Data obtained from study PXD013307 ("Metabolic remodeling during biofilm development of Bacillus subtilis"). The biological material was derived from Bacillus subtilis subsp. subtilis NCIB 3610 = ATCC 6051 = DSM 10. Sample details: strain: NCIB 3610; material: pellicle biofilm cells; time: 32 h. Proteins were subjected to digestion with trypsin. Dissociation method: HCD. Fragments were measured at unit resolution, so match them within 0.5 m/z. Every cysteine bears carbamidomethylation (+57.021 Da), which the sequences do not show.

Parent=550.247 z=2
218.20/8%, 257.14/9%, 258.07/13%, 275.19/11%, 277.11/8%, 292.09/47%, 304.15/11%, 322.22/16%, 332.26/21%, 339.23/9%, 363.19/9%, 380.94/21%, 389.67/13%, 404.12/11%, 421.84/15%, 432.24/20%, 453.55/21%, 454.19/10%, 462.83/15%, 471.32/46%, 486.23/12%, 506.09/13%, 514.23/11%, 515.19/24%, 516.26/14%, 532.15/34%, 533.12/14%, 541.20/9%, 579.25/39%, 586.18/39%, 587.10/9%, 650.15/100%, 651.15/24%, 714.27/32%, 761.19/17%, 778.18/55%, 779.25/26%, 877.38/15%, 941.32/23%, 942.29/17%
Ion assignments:
mz,ion
304.15,y2
322.22,b3
389.67,y6^2
432.24,y3
471.32,y7^2
541.20,precursor-H2O^2
579.25,y4
650.15,y5
761.19,y6-NH3
778.18,y6
941.32,y7
942.29,y7 isotope
Proposed sequence: SAYQAM[+15.9949]QER, 99%
Molecular formula: C44H70N14O17S | Calculated mass: 1098.4764 Da | Matched intensity: 42% | Bonds covered: 6 of 8 | Source protein: ATP synthase gamma chain (atpG, P37810) | Residues: 98-106 | Order not shown by the fragments: S1-A2, E8-R9